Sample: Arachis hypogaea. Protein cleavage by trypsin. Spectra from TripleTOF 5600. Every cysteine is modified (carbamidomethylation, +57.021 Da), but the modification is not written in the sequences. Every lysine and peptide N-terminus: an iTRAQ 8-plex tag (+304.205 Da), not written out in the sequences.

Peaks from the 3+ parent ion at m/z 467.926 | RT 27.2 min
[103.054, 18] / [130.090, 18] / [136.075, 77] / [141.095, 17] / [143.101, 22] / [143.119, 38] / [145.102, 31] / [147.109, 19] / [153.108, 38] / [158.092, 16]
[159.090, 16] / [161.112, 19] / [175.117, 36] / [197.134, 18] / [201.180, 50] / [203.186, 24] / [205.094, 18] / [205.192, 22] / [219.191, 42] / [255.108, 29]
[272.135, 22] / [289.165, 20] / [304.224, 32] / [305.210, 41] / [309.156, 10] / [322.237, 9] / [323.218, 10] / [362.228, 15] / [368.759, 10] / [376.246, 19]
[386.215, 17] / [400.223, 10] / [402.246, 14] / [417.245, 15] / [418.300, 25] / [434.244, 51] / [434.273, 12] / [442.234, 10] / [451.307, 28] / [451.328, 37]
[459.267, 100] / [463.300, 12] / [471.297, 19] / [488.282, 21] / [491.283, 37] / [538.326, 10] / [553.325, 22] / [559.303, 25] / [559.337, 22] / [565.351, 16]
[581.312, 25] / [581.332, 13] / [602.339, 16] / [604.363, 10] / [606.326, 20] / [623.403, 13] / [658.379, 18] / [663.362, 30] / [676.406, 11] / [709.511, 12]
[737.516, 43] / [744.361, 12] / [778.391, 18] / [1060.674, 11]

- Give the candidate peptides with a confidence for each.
  1. EFYVAAIER	99%

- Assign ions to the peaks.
  136.075: imm Y, 158.092: y1-NH3+, 175.117: y1+, 305.210: whole tag, 400.223: y3-NH3+, 417.245: y3+, 434.244: b1+, 488.282: y4+, 553.325: a2+, 559.303: y5+, 581.332: b2+, 658.379: y6+, 744.361: b3+

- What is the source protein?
  Thioredoxin domain-containing protein (Ahy_B10g103343, A0A444X3Q7), residues 169 to 177; it is shared, with other genes numbering 1.